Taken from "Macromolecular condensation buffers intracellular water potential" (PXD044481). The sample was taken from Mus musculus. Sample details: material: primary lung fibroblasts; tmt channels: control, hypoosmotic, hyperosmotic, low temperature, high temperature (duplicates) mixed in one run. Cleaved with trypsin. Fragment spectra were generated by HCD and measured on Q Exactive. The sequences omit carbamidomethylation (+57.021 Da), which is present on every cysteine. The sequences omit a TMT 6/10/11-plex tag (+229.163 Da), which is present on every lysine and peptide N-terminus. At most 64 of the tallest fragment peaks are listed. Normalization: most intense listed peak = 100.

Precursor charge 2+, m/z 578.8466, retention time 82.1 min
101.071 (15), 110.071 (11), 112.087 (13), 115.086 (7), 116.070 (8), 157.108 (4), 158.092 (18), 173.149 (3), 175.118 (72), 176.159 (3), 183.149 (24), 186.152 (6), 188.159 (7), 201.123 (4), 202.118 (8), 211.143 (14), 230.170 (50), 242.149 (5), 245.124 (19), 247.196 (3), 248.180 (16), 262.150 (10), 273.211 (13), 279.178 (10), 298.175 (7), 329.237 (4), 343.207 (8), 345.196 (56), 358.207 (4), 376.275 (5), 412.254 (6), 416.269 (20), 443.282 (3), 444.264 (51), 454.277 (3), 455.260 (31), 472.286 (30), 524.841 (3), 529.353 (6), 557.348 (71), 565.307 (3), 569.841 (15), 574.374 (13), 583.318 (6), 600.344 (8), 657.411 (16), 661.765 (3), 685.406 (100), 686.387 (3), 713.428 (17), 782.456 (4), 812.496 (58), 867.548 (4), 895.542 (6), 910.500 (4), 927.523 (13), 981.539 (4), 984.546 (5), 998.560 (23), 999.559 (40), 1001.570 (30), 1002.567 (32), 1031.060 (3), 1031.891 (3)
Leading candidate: DVLQPLSR
Match probability: 99%
Chemical formula: C48[13C]4H90N13[15N]O15
Calculated mass: 1155.6815 Da
Precursor error: -2.4 ppm
Intensity explained: 72%
Bonds covered: 7 of 7
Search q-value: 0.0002
Peaks accounted for:
  685.406 b4
  175.118 y1
  557.348 b3
  812.496 y7
  345.196 b1
  444.264 b2
  230.170 intact tag
  455.260 y4-NH3
  472.286 y4
  183.149 internal PL-CO
  416.269 a2
  245.124 y2-NH3
  158.092 y1-NH3
  713.428 y6
  657.411 a4
  101.071 imm(Q)
  569.841 precursor-H2O^2
  211.143 internal PL
  112.087 imm(R-NH3)
  262.150 y2
  600.344 y5
  298.175 internal PLS
  529.353 a3
  895.542 b6
  583.318 y5-NH3
  242.149 internal LQ
  358.207 y3-NH3
  157.108 y1-H2O
  782.456 b5
  201.123 internal LS
  867.548 a6
  454.277 y4-H2O